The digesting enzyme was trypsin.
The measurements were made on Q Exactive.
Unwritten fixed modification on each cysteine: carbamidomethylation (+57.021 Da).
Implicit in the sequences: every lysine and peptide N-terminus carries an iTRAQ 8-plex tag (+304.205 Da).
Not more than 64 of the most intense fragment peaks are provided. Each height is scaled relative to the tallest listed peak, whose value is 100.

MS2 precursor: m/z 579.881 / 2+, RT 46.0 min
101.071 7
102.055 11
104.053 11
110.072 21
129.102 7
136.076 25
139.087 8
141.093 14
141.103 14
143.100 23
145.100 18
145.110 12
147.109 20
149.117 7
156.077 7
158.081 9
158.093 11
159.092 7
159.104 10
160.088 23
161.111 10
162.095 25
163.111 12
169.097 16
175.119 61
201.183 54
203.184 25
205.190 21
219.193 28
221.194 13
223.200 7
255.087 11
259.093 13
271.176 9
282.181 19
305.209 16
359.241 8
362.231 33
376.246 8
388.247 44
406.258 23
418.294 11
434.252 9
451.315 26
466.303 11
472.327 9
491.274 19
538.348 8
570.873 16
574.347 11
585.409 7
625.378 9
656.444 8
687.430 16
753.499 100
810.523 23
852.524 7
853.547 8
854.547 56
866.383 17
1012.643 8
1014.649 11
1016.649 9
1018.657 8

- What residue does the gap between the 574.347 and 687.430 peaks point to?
  They sit 113.083 apart, and that matches leucine or isoleucine (L/I) (residue mass 113.084).

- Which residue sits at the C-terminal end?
  R, arginine.

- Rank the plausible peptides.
  TPALIALR - firm

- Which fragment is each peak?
  y1 +R 175.12
y3 +AL 359.24
y4 +I 472.33
y5 +L 585.41
y6 +A 656.44
y7 +P 753.50
b1 +T 406.26
b3 +PA 574.35
b4 +L 687.43
y1-NH3 158.09
y2-NH3 271.18
b6-H2O 853.55
prec-H2O 2+ 570.87
PAL internal 282.18
PALIA internal 466.30

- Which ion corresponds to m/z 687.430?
  m/z 687.430 is labelled b4, which refers to the first 4 residues (TPAL), charge 1+.

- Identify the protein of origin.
  Aldo-keto reductase family 1 member C1 (AKR1C1, Q04828), residues 251 to 258 (not unique: other genes encoding it, 3).

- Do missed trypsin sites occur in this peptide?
  It has none.